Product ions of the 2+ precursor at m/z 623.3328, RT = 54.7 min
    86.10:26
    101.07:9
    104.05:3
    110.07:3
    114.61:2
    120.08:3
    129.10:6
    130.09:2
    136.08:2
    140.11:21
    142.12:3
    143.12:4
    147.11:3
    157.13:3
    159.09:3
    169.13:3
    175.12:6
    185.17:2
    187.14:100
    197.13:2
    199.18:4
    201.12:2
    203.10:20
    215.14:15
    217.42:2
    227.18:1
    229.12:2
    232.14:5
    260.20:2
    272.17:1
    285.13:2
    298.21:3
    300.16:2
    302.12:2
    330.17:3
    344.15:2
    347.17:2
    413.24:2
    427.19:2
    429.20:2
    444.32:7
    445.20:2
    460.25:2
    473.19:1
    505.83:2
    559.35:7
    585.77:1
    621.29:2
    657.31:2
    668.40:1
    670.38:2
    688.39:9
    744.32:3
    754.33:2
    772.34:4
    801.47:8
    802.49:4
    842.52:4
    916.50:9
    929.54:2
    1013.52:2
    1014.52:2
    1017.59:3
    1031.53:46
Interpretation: TIDDLEDK[Propionyl]LK, probability 0.90
Elemental formula: C54H92N12O21 | Explained intensity: 66% | Taxon: Homo sapiens
Ion assignments: 187.14 a2+, 1031.53 y8+, 86.10 immonium L/I, 215.14 b2+, 688.39 y5+, 916.50 y7+, 801.47 y6+, 559.35 y4+, 444.32 y3+, 129.10 y1-H2O+, 147.11 y1+, 330.17 b3+, 298.21 internal K[Propionyl]L, 445.20 b4+, 300.16 internal DK[Propionyl], 344.15 internal IDD, 429.20 internal EDK[Propionyl], 201.12 internal ID-CO, 670.38 y5-H2O+, 260.20 y2+, 130.09 y1-NH3+, 1014.52 y8-H2O+ isotope, 1013.52 y8-H2O+, 413.24 internal DK[Propionyl]L, 197.13 b2-H2O+, 229.12 internal ID, 427.19 b4-H2O+

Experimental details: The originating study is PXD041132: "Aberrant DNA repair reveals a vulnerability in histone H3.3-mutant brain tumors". In terms of species, the sample is from Homo sapiens. Sample details: strain: U2OS; material: cells (histone gel bands from total extract). Peptides were produced with trypsin as the protease. Mass spectrometer: Q Exactive HF. Fragmentation method: HCD.